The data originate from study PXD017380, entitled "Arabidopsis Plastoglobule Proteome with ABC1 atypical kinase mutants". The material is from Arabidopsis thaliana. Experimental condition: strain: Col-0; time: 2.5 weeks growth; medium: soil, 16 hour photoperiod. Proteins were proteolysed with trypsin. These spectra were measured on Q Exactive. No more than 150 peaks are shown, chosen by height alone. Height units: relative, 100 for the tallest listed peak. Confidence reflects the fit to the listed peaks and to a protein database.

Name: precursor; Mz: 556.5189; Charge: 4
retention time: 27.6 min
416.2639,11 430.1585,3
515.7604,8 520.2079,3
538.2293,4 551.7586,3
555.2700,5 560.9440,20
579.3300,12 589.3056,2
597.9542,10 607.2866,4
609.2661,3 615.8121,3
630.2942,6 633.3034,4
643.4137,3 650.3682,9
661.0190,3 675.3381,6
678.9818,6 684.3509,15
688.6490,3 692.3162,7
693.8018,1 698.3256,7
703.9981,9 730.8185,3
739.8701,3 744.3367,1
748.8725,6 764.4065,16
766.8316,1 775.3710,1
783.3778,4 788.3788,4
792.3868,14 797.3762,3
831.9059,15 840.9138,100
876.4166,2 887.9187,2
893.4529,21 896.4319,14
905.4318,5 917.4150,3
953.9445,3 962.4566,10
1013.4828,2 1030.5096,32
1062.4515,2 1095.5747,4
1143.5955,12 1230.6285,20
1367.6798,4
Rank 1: IGENEPSEHSIHENAYGLAR, probability 99%
Mods: none | Formula: C94H143N29O34 | Calculated monoisotopic mass: 2222.0352 Da | Intensity explained: 81% | Bond coverage: 15 of 19 | Measured neutral mass: 2222.046 Da
Annotated peaks: 416.2639 -> y4 | 579.3300 -> y5 +Y | 650.3682 -> y6 +A | 764.4065 -> y7 +N | 893.4529 -> y8 +E | 1030.5096 -> y9 +H | 515.7604 -> y9^2+ | 1143.5955 -> y10 +I | 1230.6285 -> y11 +S | 615.8121 -> y11^2+ | 1367.6798 -> y12 +H | 684.3509 -> y12^2+ | 748.8725 -> y13^2+ +E | 792.3868 -> y14^2+ +S | 840.9138 -> y15^2+ +P | 560.9440 -> y15^3+ | 905.4318 -> y16^2+ +E | 962.4566 -> y17^2+ +N | 703.9981 -> y19^3+ +GE | 876.4166 -> y8-NH3 | 1013.4828 -> y9-NH3 | 675.3381 -> y12-H2O^2+ | 739.8701 -> y13-H2O^2+ | 783.3778 -> y14-H2O^2+ | 831.9059 -> y15-H2O^2+ | 896.4319 -> y16-H2O^2+ | 953.9445 -> y17-NH3^2+ | 1062.4515 -> b10-H2O | 430.1585 -> internal-GENE | 538.2293 -> internal-PSEHS